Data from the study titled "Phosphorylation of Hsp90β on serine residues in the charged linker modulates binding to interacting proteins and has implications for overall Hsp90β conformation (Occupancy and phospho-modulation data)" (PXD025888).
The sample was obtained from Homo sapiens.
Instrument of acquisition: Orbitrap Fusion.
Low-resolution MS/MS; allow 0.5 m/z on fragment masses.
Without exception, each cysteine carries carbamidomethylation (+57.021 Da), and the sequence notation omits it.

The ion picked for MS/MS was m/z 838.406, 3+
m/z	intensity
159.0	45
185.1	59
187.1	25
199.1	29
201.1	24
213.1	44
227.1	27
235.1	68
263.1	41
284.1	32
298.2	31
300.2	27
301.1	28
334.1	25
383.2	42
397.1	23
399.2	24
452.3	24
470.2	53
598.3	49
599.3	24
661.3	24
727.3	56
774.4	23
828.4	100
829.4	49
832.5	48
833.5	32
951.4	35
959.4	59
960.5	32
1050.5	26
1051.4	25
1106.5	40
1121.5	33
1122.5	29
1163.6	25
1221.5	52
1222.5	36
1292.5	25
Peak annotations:
| m/z | ion |
|---|---|
| 185.1 | y1 |
| 383.2 | y3 |
| 470.2 | y4 |
| 598.3 | y5 |
| 300.2 | y5^2 |
| 727.3 | y6 |
| 828.4 | y7 |
| 959.4 | y8 |
| 1106.5 | y9 |
| 1221.5 | y10 |
| 1292.5 | y11 |
| 263.1 | b2 |
| 661.3 | b6 |
| 774.4 | b7 |
| 452.3 | y4-18 |
| 235.1 | a2 |
| 334.1 | a3 |
| 832.5 | parent-18^3 |
| 159.0 | W immonium |
| 599.3 | y5 isotope |
| 829.4 | y7 isotope |
| 1222.5 | y10 isotope |
Putative peptide: YVVGELIWNFADFMTEQSPTR(+10.01) [99%]
Modified residues: a heavy SILAC label on R21; Matched intensity: 65%; Protein: Beta-glucuronidase (GUSB, P08236); Residues: 580-600; Neutral mass: 2512.196 Da